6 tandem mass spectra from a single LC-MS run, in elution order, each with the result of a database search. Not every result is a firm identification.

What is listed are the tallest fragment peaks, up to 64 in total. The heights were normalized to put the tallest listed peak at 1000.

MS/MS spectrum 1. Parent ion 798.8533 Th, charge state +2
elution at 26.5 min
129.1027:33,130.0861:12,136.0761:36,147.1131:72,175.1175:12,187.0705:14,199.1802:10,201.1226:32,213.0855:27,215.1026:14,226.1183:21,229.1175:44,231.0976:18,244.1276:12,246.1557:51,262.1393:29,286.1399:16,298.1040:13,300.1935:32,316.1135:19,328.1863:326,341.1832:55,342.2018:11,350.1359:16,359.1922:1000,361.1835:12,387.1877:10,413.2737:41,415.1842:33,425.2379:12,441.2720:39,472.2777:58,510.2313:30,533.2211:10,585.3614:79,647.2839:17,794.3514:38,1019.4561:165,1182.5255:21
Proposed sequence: VEGEYPQFGNN(deam)DAR [low]; alternatively VEGEYPQFGN(deam)NDAR [low]
The peaks do not settle the modification site.
Explained peaks, taking the likeliest candidate:
129.1027:33 (unknown),130.0861:12 (unknown),136.0761:36 (imm. Y),147.1131:72 (unknown),175.1175:12 (y1),187.0705:14 (unknown),199.1802:10 (unknown),201.1226:32 (a2),213.0855:27 (unknown),215.1026:14 (unknown),226.1183:21 (unknown),229.1175:44 (b2),231.0976:18 (unknown),244.1276:12 (unknown),246.1557:51 (y2),262.1393:29 (unknown),286.1399:16 (b3),298.1040:13 (int EGE-H2O),300.1935:32 (unknown),316.1135:19 (int EGE),328.1863:326 (unknown),341.1832:55 (unknown),342.2018:11 (unknown),350.1359:16 (int GEY),359.1922:1000 (unknown),361.1835:12 (y3),387.1877:10 (a4),413.2737:41 (unknown),415.1842:33 (b4),425.2379:12 (unknown),441.2720:39 (unknown),472.2777:58 (unknown),510.2313:30 (y9++),533.2211:10 (unknown),585.3614:79 (unknown),647.2839:17 (y6),794.3514:38 (y7),1019.4561:165 (y9),1182.5255:21 (y10)

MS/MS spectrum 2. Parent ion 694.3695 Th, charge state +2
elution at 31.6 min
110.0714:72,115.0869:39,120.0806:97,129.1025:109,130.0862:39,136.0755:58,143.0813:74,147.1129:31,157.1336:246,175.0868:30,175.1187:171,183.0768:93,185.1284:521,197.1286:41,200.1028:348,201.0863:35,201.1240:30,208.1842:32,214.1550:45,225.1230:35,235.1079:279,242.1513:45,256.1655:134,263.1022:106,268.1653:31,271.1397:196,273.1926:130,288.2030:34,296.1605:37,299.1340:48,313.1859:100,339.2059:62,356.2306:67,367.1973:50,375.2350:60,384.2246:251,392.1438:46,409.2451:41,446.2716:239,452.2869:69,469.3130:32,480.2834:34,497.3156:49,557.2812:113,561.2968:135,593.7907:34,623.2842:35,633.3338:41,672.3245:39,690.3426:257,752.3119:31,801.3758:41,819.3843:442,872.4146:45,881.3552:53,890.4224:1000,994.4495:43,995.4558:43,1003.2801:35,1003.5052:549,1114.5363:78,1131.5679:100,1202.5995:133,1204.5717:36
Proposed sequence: LAAQLAEEDASLR with an M+1 precursor [very high]
Explained peaks:
110.0714:72 (unknown),115.0869:39 (int AA-CO),120.0806:97 (unknown),129.1025:109 (unknown),130.0862:39 (unknown),136.0755:58 (unknown),143.0813:74 (int AA),147.1129:31 (unknown),157.1336:246 (a2),175.0868:30 (unknown),175.1187:171 (y1),183.0768:93 (int AE-H2O),185.1284:521 (b2),197.1286:41 (unknown),200.1028:348 (int AQ),201.0863:35 (int AE),201.1240:30 (int SL),208.1842:32 (unknown),214.1550:45 (int QL-CO),225.1230:35 (unknown),235.1079:279 (unknown),242.1513:45 (int QL),256.1655:134 (b3),263.1022:106 (unknown),268.1653:31 (unknown),271.1397:196 (int AAQ),273.1926:130 (unknown),288.2030:34 (y2),296.1605:37 (unknown),299.1340:48 (unknown),313.1859:100 (int AQL),339.2059:62 (unknown),356.2306:67 (a4),367.1973:50 (b4-NH3),375.2350:60 (y3),384.2246:251 (b4),392.1438:46 (unknown),409.2451:41 (unknown),446.2716:239 (y4),452.2869:69 (unknown),469.3130:32 (unknown),480.2834:34 (b5-NH3),497.3156:49 (unknown),557.2812:113 (y10-H2O++),561.2968:135 (y5),593.7907:34 (unknown),623.2842:35 (unknown),633.3338:41 (unknown),672.3245:39 (y6-H2O),690.3426:257 (y6),752.3119:31 (unknown),801.3758:41 (y7-H2O),819.3843:442 (y7),872.4146:45 (y8-H2O),881.3552:53 (unknown),890.4224:1000 (y8),994.4495:43 (unknown),995.4558:43 (unknown),1003.2801:35 (unknown),1003.5052:549 (y9),1114.5363:78 (y10-NH3),1131.5679:100 (y10),1202.5995:133 (y11),1204.5717:36 (unknown)

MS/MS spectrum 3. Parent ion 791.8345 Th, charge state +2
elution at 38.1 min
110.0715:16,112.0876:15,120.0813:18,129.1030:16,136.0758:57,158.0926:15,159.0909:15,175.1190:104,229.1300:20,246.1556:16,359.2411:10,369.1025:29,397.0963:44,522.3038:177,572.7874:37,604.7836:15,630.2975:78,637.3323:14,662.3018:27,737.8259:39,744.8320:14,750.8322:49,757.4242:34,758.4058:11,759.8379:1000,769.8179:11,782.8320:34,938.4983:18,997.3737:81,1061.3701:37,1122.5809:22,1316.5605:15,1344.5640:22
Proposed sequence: SGDDM(ox)TSLTDYIAR with a sodium ion in place of a proton (+21.982 Da); the site is not settled [high]
Explained peaks:
110.0715:16 (unknown),112.0876:15 (imm. R-NH3),120.0813:18 (unknown),129.1030:16 (unknown),136.0758:57 (imm. Y),158.0926:15 (y1-NH3),159.0909:15 (unknown),175.1190:104 (y1),229.1300:20 (y2-NH3),246.1556:16 (y2),359.2411:10 (y3),369.1025:29 (a4),397.0963:44 (b4),522.3038:177 (y4),572.7874:37 (unknown),604.7836:15 (unknown),630.2975:78 (unknown),637.3323:14 (y5),662.3018:27 (unknown),737.8259:39 (unknown),744.8320:14 (unknown),750.8322:49 (unknown),757.4242:34 (unknown),758.4058:11 (unknown),759.8379:1000 (precursor-CH4SO++),769.8179:11 (unknown),782.8320:34 (precursor-H2O++),938.4983:18 (y8),997.3737:81 (b10-CH4SO),1061.3701:37 (b10),1122.5809:22 (y10-CH4SO),1316.5605:15 (unknown),1344.5640:22 (b13-CH4SO)

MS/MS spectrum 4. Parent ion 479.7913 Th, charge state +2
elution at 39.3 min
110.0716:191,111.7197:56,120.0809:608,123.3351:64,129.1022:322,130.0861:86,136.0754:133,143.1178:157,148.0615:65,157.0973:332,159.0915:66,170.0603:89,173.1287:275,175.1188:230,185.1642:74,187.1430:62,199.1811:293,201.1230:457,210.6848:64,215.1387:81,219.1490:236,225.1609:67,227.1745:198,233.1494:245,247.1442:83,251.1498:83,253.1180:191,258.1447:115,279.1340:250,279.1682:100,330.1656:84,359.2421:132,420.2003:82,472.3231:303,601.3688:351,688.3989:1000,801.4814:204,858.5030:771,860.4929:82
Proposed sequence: VGLSELAIR with an M+1 precursor [very high]
Explained peaks:
110.0716:191 (unknown),111.7197:56 (unknown),120.0809:608 (unknown),123.3351:64 (unknown),129.1022:322 (a2),130.0861:86 (unknown),136.0754:133 (unknown),143.1178:157 (unknown),148.0615:65 (unknown),157.0973:332 (b2),159.0915:66 (unknown),170.0603:89 (unknown),173.1287:275 (int LS-CO),175.1188:230 (y1),185.1642:74 (unknown),187.1430:62 (unknown),199.1811:293 (unknown),201.1230:457 (int LS),210.6848:64 (unknown),215.1387:81 (unknown),219.1490:236 (unknown),225.1609:67 (unknown),227.1745:198 (unknown),233.1494:245 (unknown),247.1442:83 (unknown),251.1498:83 (unknown),253.1180:191 (unknown),258.1447:115 (int GLS),279.1340:250 (unknown),279.1682:100 (unknown),330.1656:84 (int LSE),359.2421:132 (y3),420.2003:82 (unknown),472.3231:303 (y4),601.3688:351 (y5),688.3989:1000 (y6),801.4814:204 (y7),858.5030:771 (y8),860.4929:82 (unknown)

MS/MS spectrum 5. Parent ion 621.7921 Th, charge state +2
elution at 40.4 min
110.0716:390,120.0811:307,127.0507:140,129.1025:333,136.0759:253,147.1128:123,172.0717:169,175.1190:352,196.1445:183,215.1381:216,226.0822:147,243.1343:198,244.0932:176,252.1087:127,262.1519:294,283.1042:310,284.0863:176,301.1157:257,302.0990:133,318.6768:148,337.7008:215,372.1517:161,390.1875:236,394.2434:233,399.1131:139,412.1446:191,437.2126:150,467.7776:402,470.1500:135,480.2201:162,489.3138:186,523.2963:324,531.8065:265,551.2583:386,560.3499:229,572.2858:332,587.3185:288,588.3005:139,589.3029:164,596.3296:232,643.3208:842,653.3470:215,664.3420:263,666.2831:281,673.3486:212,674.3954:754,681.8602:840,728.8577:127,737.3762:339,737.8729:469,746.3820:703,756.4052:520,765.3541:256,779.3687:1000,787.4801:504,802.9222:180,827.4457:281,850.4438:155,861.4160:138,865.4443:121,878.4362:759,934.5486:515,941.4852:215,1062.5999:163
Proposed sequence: N(deam)GENALAFYSR [moderate]
Explained peaks:
110.0716:390 (unknown),120.0811:307 (imm. F),127.0507:140 (unknown),129.1025:333 (unknown),136.0759:253 (imm. Y),147.1128:123 (unknown),172.0717:169 (unknown),175.1190:352 (y1),196.1445:183 (unknown),215.1381:216 (unknown),226.0822:147 (unknown),243.1343:198 (unknown),244.0932:176 (unknown),252.1087:127 (unknown),262.1519:294 (y2),283.1042:310 (int GEN-H2O),284.0863:176 (b3-H2O),301.1157:257 (int GEN),302.0990:133 (b3),318.6768:148 (unknown),337.7008:215 (unknown),372.1517:161 (int GENA),390.1875:236 (unknown),394.2434:233 (unknown),399.1131:139 (b4-NH3),412.1446:191 (unknown),437.2126:150 (unknown),467.7776:402 (unknown),470.1500:135 (b5-NH3),480.2201:162 (unknown),489.3138:186 (unknown),523.2963:324 (unknown),531.8065:265 (unknown),551.2583:386 (unknown),560.3499:229 (unknown),572.2858:332 (y4),587.3185:288 (unknown),588.3005:139 (unknown),589.3029:164 (unknown),596.3296:232 (unknown),643.3208:842 (y5),653.3470:215 (unknown),664.3420:263 (unknown),666.2831:281 (unknown),673.3486:212 (unknown),674.3954:754 (unknown),681.8602:840 (unknown),728.8577:127 (unknown),737.3762:339 (unknown),737.8729:469 (unknown),746.3820:703 (unknown),756.4052:520 (y6),765.3541:256 (unknown),779.3687:1000 (unknown),787.4801:504 (unknown),802.9222:180 (unknown),827.4457:281 (y7),850.4438:155 (unknown),861.4160:138 (unknown),865.4443:121 (unknown),878.4362:759 (unknown),934.5486:515 (unknown),941.4852:215 (y8),1062.5999:163 (unknown)

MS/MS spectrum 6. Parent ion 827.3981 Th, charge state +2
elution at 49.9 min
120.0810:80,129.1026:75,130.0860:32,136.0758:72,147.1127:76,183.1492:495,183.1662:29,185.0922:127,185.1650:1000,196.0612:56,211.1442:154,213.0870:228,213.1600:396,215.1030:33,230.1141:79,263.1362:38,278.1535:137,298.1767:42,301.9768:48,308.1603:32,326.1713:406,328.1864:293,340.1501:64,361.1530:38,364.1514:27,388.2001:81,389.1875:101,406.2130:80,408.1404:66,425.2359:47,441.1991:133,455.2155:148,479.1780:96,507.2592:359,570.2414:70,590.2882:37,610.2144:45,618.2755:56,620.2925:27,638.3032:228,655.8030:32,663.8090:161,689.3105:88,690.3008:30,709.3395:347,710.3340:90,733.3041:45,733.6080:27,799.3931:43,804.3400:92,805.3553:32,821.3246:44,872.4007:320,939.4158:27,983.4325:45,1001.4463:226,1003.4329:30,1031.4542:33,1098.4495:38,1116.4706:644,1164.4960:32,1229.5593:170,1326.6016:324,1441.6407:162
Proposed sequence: LVDPIDEYAMTQMK [very high]
Explained peaks:
120.0810:80 (unknown),129.1026:75 (y1-H2O),130.0860:32 (y1-NH3),136.0758:72 (imm. Y),147.1127:76 (y1),183.1492:495 (int PI-CO),183.1662:29 (unknown),185.0922:127 (int DP-CO),185.1650:1000 (a2),196.0612:56 (unknown),211.1442:154 (int PI),213.0870:228 (int DP),213.1600:396 (b2),215.1030:33 (int VD),230.1141:79 (int TQ),263.1362:38 (unknown),278.1535:137 (y2),298.1767:42 (unknown),301.9768:48 (unknown),308.1603:32 (unknown),326.1713:406 (int DPI),328.1864:293 (b3),340.1501:64 (unknown),361.1530:38 (int MTQ),364.1514:27 (int EYA),388.2001:81 (y3-H2O),389.1875:101 (y3-NH3),406.2130:80 (y3),408.1404:66 (int DEY),425.2359:47 (b4),441.1991:133 (int DPID),455.2155:148 (int PIDE),479.1780:96 (int DEYA),507.2592:359 (y4),570.2414:70 (unknown),590.2882:37 (unknown),610.2144:45 (unknown),618.2755:56 (int PIDEY),620.2925:27 (y5-H2O),638.3032:228 (y5),655.8030:32 (unknown),663.8090:161 (y11++),689.3105:88 (int PIDEYA),690.3008:30 (unknown),709.3395:347 (y6),710.3340:90 (unknown),733.3041:45 (unknown),733.6080:27 (unknown),799.3931:43 (unknown),804.3400:92 (unknown),805.3553:32 (unknown),821.3246:44 (unknown),872.4007:320 (y7),939.4158:27 (unknown),983.4325:45 (y8-H2O),1001.4463:226 (y8),1003.4329:30 (unknown),1031.4542:33 (unknown),1098.4495:38 (y9-H2O),1116.4706:644 (y9),1164.4960:32 (unknown),1229.5593:170 (y10),1326.6016:324 (y11),1441.6407:162 (y12)

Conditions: The peptides result from digestion with trypsin. Fragmentation was carried out by HCD, with Q Exactive as the instrument.